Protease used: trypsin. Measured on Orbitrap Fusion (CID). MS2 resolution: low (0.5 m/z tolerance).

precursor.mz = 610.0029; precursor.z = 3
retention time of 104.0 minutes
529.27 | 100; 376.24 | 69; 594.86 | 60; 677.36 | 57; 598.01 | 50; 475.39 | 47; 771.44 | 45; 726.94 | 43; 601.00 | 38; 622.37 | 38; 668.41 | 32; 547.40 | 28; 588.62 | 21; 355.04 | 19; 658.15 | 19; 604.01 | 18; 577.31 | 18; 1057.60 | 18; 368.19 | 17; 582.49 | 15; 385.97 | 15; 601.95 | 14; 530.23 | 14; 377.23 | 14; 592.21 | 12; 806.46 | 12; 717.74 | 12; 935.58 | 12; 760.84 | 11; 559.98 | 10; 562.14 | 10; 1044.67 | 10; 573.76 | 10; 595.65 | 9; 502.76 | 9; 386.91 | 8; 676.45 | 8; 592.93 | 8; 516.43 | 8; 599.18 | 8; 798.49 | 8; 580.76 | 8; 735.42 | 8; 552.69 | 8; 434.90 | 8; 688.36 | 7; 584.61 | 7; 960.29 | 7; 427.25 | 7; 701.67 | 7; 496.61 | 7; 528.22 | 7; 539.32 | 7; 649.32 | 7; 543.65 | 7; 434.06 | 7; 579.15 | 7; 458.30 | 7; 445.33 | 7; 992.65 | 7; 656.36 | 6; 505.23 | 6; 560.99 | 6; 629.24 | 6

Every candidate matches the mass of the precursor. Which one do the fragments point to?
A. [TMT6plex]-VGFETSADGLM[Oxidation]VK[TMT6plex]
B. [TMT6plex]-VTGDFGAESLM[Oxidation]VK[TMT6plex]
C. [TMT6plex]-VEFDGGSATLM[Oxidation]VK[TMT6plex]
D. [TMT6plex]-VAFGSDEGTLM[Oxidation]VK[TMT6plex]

Option D. Series b and y, matched ions: 6 for A, 7 for B, 7 for C and 10 for D.

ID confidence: 0.99
Labelled peaks: 529.27 is b3-H2O; 376.24 is y1; 594.86 is b10-H2O++; 677.36 is b11++; 475.39 is y2; 726.94 is b12++; 622.37 is y3; 668.41 is b11-H2O++; 547.40 is b3 or b9++; 368.19 is y4++; 530.23 is b3-H2O 13C; 377.23 is y1 13C; 806.46 is b6; 935.58 is b7; 735.42 is y4; 458.30 is y2-NH3; 992.65 is b8